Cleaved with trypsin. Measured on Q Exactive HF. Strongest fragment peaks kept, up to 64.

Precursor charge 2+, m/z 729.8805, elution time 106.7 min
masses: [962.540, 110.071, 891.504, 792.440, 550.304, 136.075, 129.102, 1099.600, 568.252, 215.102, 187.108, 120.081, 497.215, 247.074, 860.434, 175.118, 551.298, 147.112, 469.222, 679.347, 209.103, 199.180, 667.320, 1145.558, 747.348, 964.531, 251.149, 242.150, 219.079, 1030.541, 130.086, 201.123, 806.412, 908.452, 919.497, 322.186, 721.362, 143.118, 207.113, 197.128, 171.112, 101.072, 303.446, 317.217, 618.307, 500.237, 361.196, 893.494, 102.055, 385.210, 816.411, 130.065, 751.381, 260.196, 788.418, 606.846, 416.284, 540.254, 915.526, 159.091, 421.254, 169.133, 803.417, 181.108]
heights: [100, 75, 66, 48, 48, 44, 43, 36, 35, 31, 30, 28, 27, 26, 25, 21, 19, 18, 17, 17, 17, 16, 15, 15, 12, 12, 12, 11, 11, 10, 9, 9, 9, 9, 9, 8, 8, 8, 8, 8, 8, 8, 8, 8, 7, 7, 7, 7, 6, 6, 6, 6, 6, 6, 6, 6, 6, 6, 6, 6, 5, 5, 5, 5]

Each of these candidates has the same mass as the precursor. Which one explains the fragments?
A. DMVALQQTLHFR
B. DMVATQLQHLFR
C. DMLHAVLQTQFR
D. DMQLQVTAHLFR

C.

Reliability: 99%
Ions assigned:
* 962.540 = y(8)
* 110.071 = immonium H
* 891.504 = y(7)
* 792.440 = y(6)
* 550.304 = y(9)^2
* 1099.600 = y(9)
* 568.252 = b(5)
* 120.081 = immonium F
* 497.215 = b(4)
* 247.074 = b(2)
* 175.118 = y(1)
* 551.298 = y(4)
* 469.222 = a(4)
* 679.347 = y(5)
* 209.103 = internal HA
* 667.320 = b(6)
* 251.149 = internal LH
* 242.150 = internal LQ
* 219.079 = a(2)
* 908.452 = b(8)
* 322.186 = y(2)
* 721.362 = p-NH3^2
* 143.118 = internal AV-CO
* 171.112 = internal AV
* 101.072 = immonium Q
* 606.846 = y(10)^2
* 421.254 = internal LHAV
* 181.108 = internal HA-CO